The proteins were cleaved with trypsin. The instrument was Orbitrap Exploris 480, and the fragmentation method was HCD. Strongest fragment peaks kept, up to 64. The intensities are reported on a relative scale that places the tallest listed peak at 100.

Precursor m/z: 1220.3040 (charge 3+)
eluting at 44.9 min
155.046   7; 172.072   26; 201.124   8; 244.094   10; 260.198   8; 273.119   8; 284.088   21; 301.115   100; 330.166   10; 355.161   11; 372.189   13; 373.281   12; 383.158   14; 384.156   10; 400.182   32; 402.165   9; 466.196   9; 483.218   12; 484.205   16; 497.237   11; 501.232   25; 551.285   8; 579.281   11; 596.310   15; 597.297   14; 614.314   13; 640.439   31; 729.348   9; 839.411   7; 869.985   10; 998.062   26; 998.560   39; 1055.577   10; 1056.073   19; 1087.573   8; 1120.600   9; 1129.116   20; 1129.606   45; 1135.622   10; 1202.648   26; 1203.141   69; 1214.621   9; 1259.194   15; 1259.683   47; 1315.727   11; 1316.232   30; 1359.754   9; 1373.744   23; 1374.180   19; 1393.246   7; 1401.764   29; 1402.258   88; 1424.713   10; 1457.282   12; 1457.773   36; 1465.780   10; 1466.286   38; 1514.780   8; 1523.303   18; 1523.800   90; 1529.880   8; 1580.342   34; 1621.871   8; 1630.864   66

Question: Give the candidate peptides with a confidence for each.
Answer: GNEVTLDQGDLLFFDGTVAHGISNKFNEPAVLLK
Confidence: near certain
Not ruled out: n/a

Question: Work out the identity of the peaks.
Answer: {"155.046": "b2-NH3", "172.072": "b2", "201.124": "internal VT", "244.094": "internal NE", "260.198": "y2", "273.119": "a3", "284.088": "b3-NH3", "301.115": "b3", "330.166": "internal EVT", "372.189": "a4", "373.281": "y3", "383.158": "b4-NH3", "400.182": "b4", "483.218": "b5-H2O", "484.205": "b5-NH3", "501.232": "b5", "596.310": "b6-H2O", "597.297": "b6-NH3", "614.314": "b6", "640.439": "y6", "729.348": "b7", "998.062": "y19++", "998.560": "y19++ 13C", "1055.577": "y20++", "1056.073": "y20++ 13C", "1120.600": "y21-NH3++", "1129.116": "y21++", "1202.648": "y22++", "1203.141": "y22++ 13C", "1214.621": "prec-NH3+++", "1259.194": "y23++", "1315.727": "y24++", "1316.232": "y24++ 13C", "1359.754": "y12", "1393.246": "y26-NH3++", "1401.764": "y26++", "1402.258": "y26++ 13C", "1457.282": "y27-NH3++", "1457.773": "y27-NH3++ 13C", "1465.780": "y27++", "1514.780": "y28-NH3++", "1523.303": "y28++", "1529.880": "y14", "1621.871": "y30-NH3++"}